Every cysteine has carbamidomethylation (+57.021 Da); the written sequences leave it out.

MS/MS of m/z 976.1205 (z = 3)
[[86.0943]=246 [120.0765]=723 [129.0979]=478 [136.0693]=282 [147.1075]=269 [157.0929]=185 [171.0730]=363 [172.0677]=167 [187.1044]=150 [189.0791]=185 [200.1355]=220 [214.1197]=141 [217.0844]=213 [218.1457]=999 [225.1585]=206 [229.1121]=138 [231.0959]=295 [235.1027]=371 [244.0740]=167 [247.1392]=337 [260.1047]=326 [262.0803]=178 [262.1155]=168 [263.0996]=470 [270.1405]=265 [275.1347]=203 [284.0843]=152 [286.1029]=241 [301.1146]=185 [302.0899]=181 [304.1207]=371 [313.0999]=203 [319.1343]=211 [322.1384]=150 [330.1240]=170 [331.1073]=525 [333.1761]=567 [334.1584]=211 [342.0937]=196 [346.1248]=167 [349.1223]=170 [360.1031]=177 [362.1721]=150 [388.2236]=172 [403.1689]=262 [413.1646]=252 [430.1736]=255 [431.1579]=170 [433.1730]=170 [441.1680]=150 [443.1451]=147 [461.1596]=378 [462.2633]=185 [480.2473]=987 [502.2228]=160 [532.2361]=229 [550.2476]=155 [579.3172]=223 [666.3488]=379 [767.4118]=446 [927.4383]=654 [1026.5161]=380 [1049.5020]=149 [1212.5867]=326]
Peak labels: 147.1075 -> y1 +K; 218.1457 -> y2 +A; 333.1761 -> y3 +D; 480.2473 -> y4 +F; 579.3172 -> y5 +V; 666.3488 -> y6 +S; 767.4118 -> y7 +T; 927.4383 -> y8 +C; 1026.5161 -> y9 +V; 1212.5867 -> y11 +GE; 286.1029 -> internal STD-H2O; 301.1146 -> internal NGE; 304.1207 -> internal STD; 322.1384 -> internal GYT; 331.1073 -> internal CTS-H2O; 342.0937 -> internal EDD-H2O; 346.1248 -> internal TED; 349.1223 -> internal CTS; 360.1031 -> internal EDD; 362.1721 -> internal VFD; 461.1596 -> internal TEDD; 86.0943 -> Imm-L/I
Putative IDs:
#1 GTLGYTEDDVVSTDFNGEVCTSVFDAK | 90%
Mods: only the fixed ones
Error: +18.3 ppm
Intensity explained: 45%
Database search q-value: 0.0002
Stretches of unproven order: G1-N16, G17-E18

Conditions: The digesting enzyme was trypsin.